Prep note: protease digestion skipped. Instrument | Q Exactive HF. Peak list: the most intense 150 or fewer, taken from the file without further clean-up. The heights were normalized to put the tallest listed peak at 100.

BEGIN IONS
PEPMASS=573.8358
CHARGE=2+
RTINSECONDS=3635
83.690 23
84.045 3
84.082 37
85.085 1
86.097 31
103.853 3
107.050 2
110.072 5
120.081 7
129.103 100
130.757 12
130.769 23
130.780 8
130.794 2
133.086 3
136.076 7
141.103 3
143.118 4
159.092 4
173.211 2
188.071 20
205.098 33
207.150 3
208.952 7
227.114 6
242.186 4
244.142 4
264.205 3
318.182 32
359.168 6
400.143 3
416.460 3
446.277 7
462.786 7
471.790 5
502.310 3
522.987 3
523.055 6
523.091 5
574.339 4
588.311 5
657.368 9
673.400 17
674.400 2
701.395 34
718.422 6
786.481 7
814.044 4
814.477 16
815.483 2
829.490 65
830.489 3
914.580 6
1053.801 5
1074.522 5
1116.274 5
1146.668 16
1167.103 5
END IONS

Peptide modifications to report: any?
No reportable modification.

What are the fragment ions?
m/z 205.098: y1
m/z 318.182: y2
m/z 446.277: y3
m/z 244.142: b2
m/z 359.168: b3
m/z 588.311: b5
m/z 701.395: b6
m/z 829.490: b7
m/z 471.790: b8++
m/z 227.114: b2-NH3
m/z 462.786: b8-H2O++
m/z 673.400: a6
m/z 1146.668: parent
m/z 84.082: imm. K-NH3
m/z 86.097: imm. L/I
m/z 159.092: imm. W
m/z 85.085: imm. K-NH3 isotope
m/z 674.400: a6 isotope
m/z 830.489: b7 isotope

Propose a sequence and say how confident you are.
SRDKTIKLW, probability 99%

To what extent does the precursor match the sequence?
By calculation the m/z is 573.8351, which means an error of +1.2 ppm.

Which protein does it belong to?
Small ribosomal subunit protein RACK1 (RACK1, P63244), residues 124 to 132.